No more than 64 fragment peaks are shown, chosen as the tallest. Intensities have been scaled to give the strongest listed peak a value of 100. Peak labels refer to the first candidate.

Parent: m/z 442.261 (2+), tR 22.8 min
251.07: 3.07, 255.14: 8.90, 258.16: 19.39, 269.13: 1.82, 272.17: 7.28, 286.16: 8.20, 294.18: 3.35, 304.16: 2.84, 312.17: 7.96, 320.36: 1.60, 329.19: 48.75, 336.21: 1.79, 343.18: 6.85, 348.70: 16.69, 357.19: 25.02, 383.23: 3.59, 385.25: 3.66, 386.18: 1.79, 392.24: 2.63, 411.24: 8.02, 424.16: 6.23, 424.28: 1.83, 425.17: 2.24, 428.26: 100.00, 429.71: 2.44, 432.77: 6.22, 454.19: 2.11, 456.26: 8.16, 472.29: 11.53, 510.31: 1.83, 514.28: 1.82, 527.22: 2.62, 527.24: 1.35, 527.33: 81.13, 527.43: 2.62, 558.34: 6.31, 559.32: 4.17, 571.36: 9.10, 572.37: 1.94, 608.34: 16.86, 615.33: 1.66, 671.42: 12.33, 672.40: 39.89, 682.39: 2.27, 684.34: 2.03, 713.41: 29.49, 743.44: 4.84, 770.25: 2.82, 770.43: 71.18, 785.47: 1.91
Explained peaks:
y4 428.26
y5 527.33
y7 770.43
y3 329.19
y6 713.41
b3 357.19
internal WV-CO 258.16
y6-NH3²⁺ 348.70
y2-NH3 255.14
internal WV 286.16
b4 456.26
y4-NH3 411.24
y3-NH3 312.17
y2 272.17
internal GWV 343.18
Proposed sequence: LGWVVGPR (prob. 99%)
Elemental formula: C42H66N12O9; Theoretical neutral mass: 882.5076 Da; Cleavages seen: 6 of 7; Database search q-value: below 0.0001; Precursor neutral mass: 882.507 Da; Residues the ladder does not order: P7-R8

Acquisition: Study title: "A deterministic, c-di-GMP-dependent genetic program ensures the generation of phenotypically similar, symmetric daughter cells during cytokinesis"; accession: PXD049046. Sample source (organism): Myxococcus xanthus. Experimental condition: material: cells; treatment: biotin 100 µM and cephalexin 35 µg/ml; time: 4 h; medium: 1% CTT liquid medium; extract: streptavidin enrichment of biotinylated proteins, on-bead tryptic digest. Protease for the digest: trypsin. How were the spectra acquired? On Orbitrap Exploris 480, using HCD.